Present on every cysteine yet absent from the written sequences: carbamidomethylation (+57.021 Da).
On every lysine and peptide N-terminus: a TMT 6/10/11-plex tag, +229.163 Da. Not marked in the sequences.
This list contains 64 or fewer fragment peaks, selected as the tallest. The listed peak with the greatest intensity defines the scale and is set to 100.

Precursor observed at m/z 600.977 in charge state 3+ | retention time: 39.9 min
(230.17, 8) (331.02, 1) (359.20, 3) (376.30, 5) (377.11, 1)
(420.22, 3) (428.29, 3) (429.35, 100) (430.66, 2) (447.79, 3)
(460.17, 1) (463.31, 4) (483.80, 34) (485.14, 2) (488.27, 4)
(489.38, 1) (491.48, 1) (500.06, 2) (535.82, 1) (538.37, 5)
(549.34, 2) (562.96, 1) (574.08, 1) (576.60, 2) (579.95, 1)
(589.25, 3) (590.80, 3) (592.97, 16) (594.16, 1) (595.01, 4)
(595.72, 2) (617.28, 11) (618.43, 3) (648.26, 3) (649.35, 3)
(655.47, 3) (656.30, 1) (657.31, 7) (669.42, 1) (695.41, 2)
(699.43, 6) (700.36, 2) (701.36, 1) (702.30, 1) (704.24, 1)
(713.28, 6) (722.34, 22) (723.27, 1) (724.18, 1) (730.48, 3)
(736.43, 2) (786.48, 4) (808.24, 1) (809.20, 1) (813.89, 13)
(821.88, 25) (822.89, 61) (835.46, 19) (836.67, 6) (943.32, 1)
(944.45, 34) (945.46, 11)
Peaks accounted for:
- y1 +K, 376.30
- y2 +S, 463.31
- y3 +W, 649.35
- y4 +W, 835.46
- y7++ +IVD[+21.9819], 592.97
- y8++ +E, 657.31
- y9++ +E, 722.34
- b2 +EE, 488.27
- b3 +E, 617.28
- b4 +I, 730.48
- b6++ +VD[+21.9819], 483.80
- a3, 589.25
- y1 iso1, 377.11
- b2 iso1, 489.38
- b3 iso1, 618.43
Proposed sequence: EEEIVDWWSK, carrying a sodium ion in place of a proton (+21.982 Da) at an undetermined site - 0.90
Organism: Homo sapiens

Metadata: The origin of the sample is Homo sapiens. Sample details: material: cell line lysate. The peptides result from digestion with trypsin. Measured on Orbitrap Fusion (CID). Fragment tolerance: 0.5 m/z.